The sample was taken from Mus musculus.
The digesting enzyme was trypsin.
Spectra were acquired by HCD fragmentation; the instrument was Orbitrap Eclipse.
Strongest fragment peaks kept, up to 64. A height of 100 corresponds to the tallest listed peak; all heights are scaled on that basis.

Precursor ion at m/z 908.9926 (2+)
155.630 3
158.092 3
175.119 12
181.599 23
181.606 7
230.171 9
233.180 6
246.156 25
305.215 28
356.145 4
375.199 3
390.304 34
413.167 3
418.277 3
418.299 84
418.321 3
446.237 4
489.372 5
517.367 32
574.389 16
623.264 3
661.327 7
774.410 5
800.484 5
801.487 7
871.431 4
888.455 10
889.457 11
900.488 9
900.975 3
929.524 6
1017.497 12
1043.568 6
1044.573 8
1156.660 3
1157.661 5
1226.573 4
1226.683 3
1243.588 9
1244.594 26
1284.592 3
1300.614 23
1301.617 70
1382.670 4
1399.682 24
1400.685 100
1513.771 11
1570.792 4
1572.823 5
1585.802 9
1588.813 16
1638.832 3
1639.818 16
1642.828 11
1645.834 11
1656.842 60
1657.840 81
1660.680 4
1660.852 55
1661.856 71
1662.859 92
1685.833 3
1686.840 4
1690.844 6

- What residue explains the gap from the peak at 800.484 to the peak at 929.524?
  Here the gap is 129.040, a match for glutamate (E) with its residue mass of 129.043.

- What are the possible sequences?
  #1 [TMTpro]-IVGPEENLSQAEAR | firm, 99%

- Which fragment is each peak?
  y1-NH3 158.092
y1 175.119
y2 246.156
intact tag 305.215
internal PEE 356.145
y3 375.199
a1 390.304
internal GPEE 413.167
b1 418.299
y4 446.237
a2 489.372
b2 517.367
b3 574.389
y6 661.327
y7 774.410
b5 800.484
y8-NH3 871.431
y8 888.455
b6 929.524
y9 1017.497
b7 1043.568
b7 13C 1044.573
b8 1156.660
y11-NH3 1226.573
y11 1243.588
y12 1300.614
y13 1399.682

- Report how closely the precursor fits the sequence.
  +3.0 ppm, based on a calculated m/z of 908.9898.

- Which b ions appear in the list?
  b1, b2, b3, b5, b6, b7 and b8.